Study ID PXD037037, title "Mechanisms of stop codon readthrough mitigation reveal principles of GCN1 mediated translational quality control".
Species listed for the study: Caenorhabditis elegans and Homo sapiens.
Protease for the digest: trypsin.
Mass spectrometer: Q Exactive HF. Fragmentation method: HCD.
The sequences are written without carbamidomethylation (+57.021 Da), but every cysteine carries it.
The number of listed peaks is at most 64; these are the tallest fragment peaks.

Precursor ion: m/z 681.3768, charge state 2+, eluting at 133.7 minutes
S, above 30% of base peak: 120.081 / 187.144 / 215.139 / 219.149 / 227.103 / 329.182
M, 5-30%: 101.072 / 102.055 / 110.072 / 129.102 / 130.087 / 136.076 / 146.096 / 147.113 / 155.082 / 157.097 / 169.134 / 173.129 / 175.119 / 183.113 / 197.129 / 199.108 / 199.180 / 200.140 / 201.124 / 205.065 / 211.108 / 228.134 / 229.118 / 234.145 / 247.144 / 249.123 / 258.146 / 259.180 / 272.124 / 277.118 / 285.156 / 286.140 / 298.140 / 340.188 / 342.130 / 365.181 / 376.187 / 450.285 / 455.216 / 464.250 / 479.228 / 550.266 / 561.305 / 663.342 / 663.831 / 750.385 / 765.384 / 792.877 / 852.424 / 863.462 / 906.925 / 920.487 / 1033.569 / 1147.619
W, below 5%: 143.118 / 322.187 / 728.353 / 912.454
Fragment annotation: y1 +K 147.113; y2 +S 234.145; y3 +M 365.181; y4 +N 479.228; y5 +A 550.266; y7 +SL 750.385; y8 +L 863.462; y9 +G 920.487; y10 +L 1033.569; y11 +N 1147.619; b2 +TI 215.139; b3 +N 329.182; y1-H2O 129.102; y1-NH3 130.087; b2-H2O 197.129; a2 187.144; int(GLS) 258.146; int(NLG) 285.156
Hits:
1. TINLGLSLANMSK | confident, 99%
Modified residues: none
Theoretical neutral mass: 1360.7384 Da
Precursor mass error: +0.4 ppm
Matched intensity: 35%
Bonds covered: 10 of 12
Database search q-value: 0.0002
Precursor neutral mass: 1360.739 Da
Further peaks fit a co-eluting peptide: VFEVSLGDLNNSEADFRK, charge 3, m/z 680.68; its peaks: b2 247.144; b3 376.187; y3 450.285; y6 765.384; y7 852.424